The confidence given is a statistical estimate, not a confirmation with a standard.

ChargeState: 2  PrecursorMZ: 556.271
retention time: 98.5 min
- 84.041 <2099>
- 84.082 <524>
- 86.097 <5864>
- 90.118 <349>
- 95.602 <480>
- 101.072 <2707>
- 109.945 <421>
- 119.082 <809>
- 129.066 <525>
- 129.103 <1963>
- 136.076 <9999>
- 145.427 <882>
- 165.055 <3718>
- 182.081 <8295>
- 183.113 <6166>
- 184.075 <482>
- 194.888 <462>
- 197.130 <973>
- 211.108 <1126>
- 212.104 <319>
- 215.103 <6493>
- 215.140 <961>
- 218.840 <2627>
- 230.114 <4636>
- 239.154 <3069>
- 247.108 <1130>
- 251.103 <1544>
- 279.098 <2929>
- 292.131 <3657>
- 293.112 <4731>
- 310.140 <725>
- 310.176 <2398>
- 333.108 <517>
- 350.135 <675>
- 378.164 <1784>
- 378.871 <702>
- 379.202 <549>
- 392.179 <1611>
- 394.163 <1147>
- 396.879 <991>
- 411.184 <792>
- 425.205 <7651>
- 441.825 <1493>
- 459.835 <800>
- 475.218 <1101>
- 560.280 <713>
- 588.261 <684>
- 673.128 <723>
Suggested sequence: (pyro)-QVVDYLTQY
Certainty: very high, 99%
Mods: cyclisation to pyroglutamate on the N-terminus
Monoisotopic mass: 1110.5233 Da
Matched intensity: 74%
Bond coverage: 7 of 8
Protein: PAN2-PAN3 deadenylation complex catalytic subunit PAN2 (PAN2, Q504Q3)
Residues: 1034-1042
Species: Homo sapiens
Residues whose order the peaks leave open: Q1-V2
Labelled peaks:
136.076	immonium Y
182.081	y1
425.205	b4
215.103	int. VD
183.113	a2
86.097	immonium L/I
293.112	y2-NH3
230.114	int. TQ
292.131	y2-H2O
279.098	int. DY
101.072	immonium Q
310.176	b3
378.164	int. VDY
392.179	int. DYL
251.103	int. DY-CO
394.163	y3-NH3
211.108	b2
197.130	int. LT-H2O
215.140	int. LT
411.184	y3
310.140	y2
588.261	b5
212.104	int. TQ-H2O

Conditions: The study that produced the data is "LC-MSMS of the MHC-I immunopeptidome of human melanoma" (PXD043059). The biological source of the sample is Homo sapiens. The study maps the MHC class I immunopeptidome of human melanoma to identify tumor antigens for immunotherapy. HLA class I-bound peptides were immunopurified and sequenced by LC-MS/MS, and the peptides were identified against sample-specific databases built from RNA-sequencing. The deposited runs come from several melanoma samples (cell lines or tumor tissues), each injected once or twice, with no treatment groups. Experimental condition: extract: MHC class I immunoprecipitated peptides. Which protease was used? None; the peptides were measured undigested. Run on orbitrap.